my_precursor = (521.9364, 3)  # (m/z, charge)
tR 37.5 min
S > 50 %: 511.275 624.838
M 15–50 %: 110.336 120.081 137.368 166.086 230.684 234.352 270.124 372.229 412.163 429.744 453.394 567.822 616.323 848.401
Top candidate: EWNLYDLADRIR (0.90)
Mods: none
Chemical formula: C70H106N20O21
Monoisotopic mass: 1562.7841 Da
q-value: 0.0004
Residues the ladder does not order: E1-W2, L7-R12
Interpreted peaks: 372.229 [y6++], 412.163 [b3-H2O], 429.744 [y7++], 511.275 [y8++], 567.822 [y9++], 616.323 [y10-NH3++], 624.838 [y10++]

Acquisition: The material is from Eubacterium maltosivorans. Experimental condition: material: cells; medium: basal medium with 2.5 g/L peptone and 2.5 g/L yeast extract; treatment: betaine; dose: 20 mM; time: late exponential phase. The protease used was trypsin. Instrument and fragmentation method: Orbitrap Exploris 480, HCD.